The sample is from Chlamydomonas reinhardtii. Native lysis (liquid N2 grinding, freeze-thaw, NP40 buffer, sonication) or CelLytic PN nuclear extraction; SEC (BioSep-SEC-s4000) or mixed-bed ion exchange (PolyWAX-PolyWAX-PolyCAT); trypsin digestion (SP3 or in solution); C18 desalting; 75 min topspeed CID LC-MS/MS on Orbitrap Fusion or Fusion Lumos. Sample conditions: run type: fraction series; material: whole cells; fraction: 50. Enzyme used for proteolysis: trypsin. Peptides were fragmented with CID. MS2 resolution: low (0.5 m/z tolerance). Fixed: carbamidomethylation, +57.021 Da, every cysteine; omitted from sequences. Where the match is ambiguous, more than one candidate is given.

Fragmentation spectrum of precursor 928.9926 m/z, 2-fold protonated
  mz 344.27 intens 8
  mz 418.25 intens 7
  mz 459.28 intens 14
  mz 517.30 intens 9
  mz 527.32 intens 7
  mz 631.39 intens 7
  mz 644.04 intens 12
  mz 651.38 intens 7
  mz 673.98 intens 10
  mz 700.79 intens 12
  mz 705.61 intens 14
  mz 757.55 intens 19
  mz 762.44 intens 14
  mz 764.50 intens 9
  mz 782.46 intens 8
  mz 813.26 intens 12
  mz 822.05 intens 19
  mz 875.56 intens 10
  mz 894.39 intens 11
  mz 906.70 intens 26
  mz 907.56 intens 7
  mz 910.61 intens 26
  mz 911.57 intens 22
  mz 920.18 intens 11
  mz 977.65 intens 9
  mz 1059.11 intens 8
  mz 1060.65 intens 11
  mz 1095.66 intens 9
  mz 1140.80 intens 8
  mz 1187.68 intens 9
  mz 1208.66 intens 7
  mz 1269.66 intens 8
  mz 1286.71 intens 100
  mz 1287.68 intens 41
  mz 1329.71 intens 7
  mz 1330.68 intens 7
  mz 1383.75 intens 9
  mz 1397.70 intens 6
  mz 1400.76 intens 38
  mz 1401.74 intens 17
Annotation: 517.30 [y4], 631.39 [y5], 762.44 [y6], 875.56 [y7], 1060.65 [y9], 1286.71 [y11], 644.04 [y11²⁺], 1400.76 [y12], 700.79 [y12²⁺], 757.55 [y13²⁺], 822.05 [y14²⁺], 344.27 [b3], 1095.66 [b10], 1269.66 [y11-NH3], 1383.75 [y12-NH3], 651.38 [b6-NH3], 894.39 [b8-NH3], 1208.66 [b11-H2O], 920.18 [p-H2O²⁺], 1287.68 [y11 isotope], 1401.74 [y12 isotope]
Best match: TLEINPENAIMNELKK (99%)
Modifications: none
Molecular formula: C80H137N21O27S
Calculated mass: 1855.9713 Da
Matched intensity: 64%
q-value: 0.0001
Source protein: Histidine kinase/HSP90-like ATPase domain-containing protein (CHLRE_09g386750v5, A8J1U1)
Location: 606-621
Observed mass: 1855.971 Da